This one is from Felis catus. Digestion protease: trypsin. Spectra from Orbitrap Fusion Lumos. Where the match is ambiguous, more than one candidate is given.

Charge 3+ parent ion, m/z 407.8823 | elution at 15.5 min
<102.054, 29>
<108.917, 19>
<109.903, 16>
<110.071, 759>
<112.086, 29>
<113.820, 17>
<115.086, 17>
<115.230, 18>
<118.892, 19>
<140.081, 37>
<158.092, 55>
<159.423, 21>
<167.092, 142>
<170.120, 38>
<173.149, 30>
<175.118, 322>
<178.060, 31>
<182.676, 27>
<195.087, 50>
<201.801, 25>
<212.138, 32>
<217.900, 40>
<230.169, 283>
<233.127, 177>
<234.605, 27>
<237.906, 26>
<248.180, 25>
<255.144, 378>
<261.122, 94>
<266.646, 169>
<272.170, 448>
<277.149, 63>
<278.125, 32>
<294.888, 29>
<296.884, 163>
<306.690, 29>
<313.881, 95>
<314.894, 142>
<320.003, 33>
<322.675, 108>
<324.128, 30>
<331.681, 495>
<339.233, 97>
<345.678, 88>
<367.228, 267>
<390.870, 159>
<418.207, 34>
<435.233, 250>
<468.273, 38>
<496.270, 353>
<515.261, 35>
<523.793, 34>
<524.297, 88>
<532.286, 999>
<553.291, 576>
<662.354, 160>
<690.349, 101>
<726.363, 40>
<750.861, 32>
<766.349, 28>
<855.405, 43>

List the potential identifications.
[+229.1629]-HEGHPYPR
Confidence: secure
Not ruled out: n/a

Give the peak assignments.
  102.054 immonium E
  110.071 immonium H
  112.086 immonium R-NH3
  158.092 y1-NH3
  167.092 internal GH-CO
  175.118 y1
  195.087 internal GH
  230.169 tag ion
  233.127 internal PY-CO
  255.144 y2-NH3
  261.122 internal PY
  266.646 y4²⁺
  272.170 y2
  277.149 b3²⁺
  324.128 internal EGH
  339.233 a1
  345.678 b4²⁺
  367.228 b1
  418.207 y3-NH3
  435.233 y3
  468.273 a2
  496.270 b2
  515.261 y4-NH3
  532.286 y4
  553.291 b3
  662.354 a4
  690.349 b4
  726.363 y6
  855.405 y7

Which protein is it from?
Thrombospondin-like N-terminal domain-containing protein (COL18A1, A0ABI7ZPG2), residues 1247 to 1254.

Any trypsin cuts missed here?
No missed cleavages.

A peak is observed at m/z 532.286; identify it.
Identity of m/z 532.286: y4 - the last 4 residues (PYPR), charge 1+.